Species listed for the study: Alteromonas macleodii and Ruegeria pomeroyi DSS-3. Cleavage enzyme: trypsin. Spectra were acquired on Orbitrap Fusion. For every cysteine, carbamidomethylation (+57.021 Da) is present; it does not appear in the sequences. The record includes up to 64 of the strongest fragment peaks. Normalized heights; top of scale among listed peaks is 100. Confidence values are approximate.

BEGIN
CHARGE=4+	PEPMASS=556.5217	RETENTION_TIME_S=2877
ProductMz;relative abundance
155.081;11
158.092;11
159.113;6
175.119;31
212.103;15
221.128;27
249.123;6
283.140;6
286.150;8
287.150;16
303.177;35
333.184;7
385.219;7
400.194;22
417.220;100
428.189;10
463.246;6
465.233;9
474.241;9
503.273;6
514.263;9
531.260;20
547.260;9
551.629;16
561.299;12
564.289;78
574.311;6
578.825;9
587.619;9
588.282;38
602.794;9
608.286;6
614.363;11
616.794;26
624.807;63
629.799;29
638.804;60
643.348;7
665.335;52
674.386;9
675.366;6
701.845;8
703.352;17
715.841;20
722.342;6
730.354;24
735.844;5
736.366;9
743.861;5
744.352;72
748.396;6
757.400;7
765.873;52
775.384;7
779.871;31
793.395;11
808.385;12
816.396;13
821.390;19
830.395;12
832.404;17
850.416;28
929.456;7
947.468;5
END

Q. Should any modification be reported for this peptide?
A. The answer is no.

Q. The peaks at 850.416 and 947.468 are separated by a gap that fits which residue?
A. The spacing of 97.052 matches proline (P), whose residue mass is 97.053.

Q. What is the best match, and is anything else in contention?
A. FRAQAESRDNTPGGATFNGAR (0.99)

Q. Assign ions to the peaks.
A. internal PG (155.081); y1-NH3 (158.092); y1 (175.119); internal PGG (212.103); internal TF-CO (221.128); internal TF (249.123); internal PGGA (283.140); y3-NH3 (286.150); b2-NH3 (287.150); y3 (303.177); y4-NH3 (400.194); y4 (417.220); b8-NH3(2+) (465.233); y10(2+) (474.241); b4 (503.273); b9(2+) (531.260); y5-NH3 (547.260); y5 (564.289); b5 (574.311); b10(2+) (588.282); b11-H2O(2+) (629.799); b11(2+) (638.804); y6 (665.335); b6 (703.352); b13(2+) (715.841); b14-NH3(2+) (735.844); b14(2+) (744.352); y8-H2O (775.384); b15(2+) (779.871); y8 (793.395); b16-H2O(2+) (821.390); b16(2+) (830.395); y9-H2O (832.404); y9 (850.416); b8-NH3 (929.456); y10 (947.468)

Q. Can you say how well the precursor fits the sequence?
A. The error is 0.0 ppm, given a calculated m/z of 556.5217.

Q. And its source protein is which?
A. Outer membrane porin (SPO3430, Q5LMY2, Ruegeria pomeroyi), residues 81 to 101.

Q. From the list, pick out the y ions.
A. y1, y3, y4, y5, y6, y8, y9 and y10.

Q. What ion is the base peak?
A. That's y4 at m/z 417.220, in other words the last 4 residues (NGAR), charge 1+.